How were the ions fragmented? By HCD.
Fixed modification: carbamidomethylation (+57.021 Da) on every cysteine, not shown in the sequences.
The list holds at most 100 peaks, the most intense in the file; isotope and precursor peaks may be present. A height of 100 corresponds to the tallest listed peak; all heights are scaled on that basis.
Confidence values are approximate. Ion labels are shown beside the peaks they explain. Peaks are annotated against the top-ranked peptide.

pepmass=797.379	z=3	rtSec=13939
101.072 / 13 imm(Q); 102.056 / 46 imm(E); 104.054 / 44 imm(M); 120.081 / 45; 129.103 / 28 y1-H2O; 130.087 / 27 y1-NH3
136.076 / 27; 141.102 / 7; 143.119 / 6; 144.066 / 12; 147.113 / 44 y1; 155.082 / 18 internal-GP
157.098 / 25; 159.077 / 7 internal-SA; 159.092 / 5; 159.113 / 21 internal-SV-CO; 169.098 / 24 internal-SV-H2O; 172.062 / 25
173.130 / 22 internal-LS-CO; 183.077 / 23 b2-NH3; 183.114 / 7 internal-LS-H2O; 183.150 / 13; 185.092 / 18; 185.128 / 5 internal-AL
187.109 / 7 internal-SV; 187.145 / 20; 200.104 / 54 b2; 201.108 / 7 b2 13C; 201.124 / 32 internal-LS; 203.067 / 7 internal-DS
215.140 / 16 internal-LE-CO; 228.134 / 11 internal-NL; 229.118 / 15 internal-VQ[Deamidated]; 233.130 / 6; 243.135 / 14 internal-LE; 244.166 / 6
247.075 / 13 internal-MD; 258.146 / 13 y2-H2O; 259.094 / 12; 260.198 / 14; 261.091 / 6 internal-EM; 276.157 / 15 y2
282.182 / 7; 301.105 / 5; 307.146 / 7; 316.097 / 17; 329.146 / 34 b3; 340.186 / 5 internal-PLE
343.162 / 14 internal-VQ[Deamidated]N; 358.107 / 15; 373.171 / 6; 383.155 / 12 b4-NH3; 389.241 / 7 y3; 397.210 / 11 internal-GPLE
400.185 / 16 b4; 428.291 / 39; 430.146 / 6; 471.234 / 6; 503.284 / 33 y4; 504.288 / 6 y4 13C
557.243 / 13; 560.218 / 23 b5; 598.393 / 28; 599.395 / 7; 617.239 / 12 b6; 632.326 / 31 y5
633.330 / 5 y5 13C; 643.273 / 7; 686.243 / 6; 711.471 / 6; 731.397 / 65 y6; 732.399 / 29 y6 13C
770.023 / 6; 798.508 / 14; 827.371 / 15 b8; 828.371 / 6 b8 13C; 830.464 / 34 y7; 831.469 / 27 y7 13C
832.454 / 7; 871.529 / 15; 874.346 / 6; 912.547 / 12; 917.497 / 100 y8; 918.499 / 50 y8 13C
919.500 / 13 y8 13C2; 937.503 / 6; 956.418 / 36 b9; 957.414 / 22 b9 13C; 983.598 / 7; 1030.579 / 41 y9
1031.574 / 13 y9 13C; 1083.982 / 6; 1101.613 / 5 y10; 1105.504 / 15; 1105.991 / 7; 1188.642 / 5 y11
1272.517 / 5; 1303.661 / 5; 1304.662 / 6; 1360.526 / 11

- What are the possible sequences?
  AQEACGPLEMDSALSVVQ[Deamidated]NLEK (confidence 98%)

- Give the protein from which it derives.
  Talin-1 (TLN1, Q9Y490), residues 1041 to 1062.

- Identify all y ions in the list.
  y1, y2, y3, y4, y5, y6, y7, y8, y9, y10 and y11.